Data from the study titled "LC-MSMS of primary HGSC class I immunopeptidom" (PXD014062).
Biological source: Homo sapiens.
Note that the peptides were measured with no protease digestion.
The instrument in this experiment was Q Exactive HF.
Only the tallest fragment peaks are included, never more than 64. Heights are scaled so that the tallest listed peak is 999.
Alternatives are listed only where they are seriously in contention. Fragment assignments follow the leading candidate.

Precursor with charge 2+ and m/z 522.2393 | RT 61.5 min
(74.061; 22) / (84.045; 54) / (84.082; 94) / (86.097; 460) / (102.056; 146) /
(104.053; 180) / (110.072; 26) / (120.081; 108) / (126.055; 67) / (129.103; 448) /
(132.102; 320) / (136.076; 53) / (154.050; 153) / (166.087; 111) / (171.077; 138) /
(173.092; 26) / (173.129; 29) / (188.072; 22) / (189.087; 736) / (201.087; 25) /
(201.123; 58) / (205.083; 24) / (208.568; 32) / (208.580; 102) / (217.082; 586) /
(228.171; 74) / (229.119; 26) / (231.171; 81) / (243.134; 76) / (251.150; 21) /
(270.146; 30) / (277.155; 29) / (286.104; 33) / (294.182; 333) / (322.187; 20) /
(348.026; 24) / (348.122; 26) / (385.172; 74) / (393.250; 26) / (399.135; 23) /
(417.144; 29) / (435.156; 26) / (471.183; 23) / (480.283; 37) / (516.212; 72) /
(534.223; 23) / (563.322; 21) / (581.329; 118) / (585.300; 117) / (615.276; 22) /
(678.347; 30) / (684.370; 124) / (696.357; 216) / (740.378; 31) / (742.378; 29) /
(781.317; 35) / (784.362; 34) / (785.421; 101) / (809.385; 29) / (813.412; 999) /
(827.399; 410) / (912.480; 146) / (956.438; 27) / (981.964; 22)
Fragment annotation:
- y1, 166.087
- y2, 294.182
- y3, 393.250
- y4, 480.283
- y5, 581.329
- y6, 696.357
- y7, 827.399
- y8, 956.438
- b2, 217.082
- b3, 348.122
- y2-NH3, 277.155
- y5-H2O, 563.322
- y6-H2O, 678.347
- y7-H2O, 809.385
- a2, 189.087
- internal MDTS, 435.156
- imm T, 74.061
- imm E-H2O, 84.045
- imm K-NH3, 84.082
- imm E, 102.056
- imm M, 104.053
- imm F, 120.081
What it could be: {"SEMDTSVKF": "very high"}
Mods: none
Molecular formula: C44H70N10O17S
Mass error: -0.1 ppm
Share of listed intensity explained: 44%
Cleavages seen: 8 of 8
Order not shown by the fragments: none
Likely also present: AVREEVEVL/2 at m/z 522.29, with y1 132.102, y2 231.171, b5 585.300, b6 684.370, b7 813.412, b8 912.480